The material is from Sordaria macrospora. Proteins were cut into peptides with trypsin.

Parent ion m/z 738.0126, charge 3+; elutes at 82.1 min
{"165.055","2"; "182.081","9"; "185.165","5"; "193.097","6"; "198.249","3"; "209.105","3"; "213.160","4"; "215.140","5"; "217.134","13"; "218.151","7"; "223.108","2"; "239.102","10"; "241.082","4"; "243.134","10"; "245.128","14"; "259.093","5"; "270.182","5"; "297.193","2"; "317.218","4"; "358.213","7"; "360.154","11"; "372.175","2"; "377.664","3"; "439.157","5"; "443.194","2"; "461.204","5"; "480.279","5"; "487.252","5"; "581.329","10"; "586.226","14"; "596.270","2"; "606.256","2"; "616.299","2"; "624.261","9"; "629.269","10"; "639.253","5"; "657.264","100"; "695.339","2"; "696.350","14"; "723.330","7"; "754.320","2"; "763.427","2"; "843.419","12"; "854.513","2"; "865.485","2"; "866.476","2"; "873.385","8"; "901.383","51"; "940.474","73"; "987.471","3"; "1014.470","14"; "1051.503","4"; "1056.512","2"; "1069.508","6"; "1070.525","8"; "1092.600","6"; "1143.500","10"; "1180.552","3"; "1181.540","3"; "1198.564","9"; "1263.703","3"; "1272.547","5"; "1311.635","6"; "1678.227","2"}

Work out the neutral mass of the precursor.
Applying (m/z − 1.00728) × 3 yields 2211.016 Da.

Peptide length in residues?
19 residues in total.

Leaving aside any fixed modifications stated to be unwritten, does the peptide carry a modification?
The answer is no.

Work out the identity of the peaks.
218.151	y2
317.218	y3
480.279	y4
581.329	y5
696.350	y6
843.419	y7
940.474	y8
1069.508	y9
1198.564	y10
1311.635	y11
209.105	b2
439.157	b4
586.226	b5
657.264	b6
754.320	b7
377.664	b7^2
901.383	b8
1014.470	b9
1143.500	b10
1272.547	b11
1051.503	y9-H2O
1180.552	y10-H2O
1181.540	y10-NH3
639.253	b6-H2O
629.269	a6
873.385	a8
215.140	internal-LE-CO
217.134	internal-PF-CO
241.082	internal-EE-H2O
243.134	internal-LE
245.128	internal-PF
259.093	internal-EE
358.213	internal-PFL
360.154	internal-PFD
372.175	internal-LEE
461.204	internal-PFDT
487.252	internal-PFLE
616.299	internal-PFLEE
723.330	internal-PFDTYV

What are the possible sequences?
HADDFAPFLEEPFDTYVAK (firm)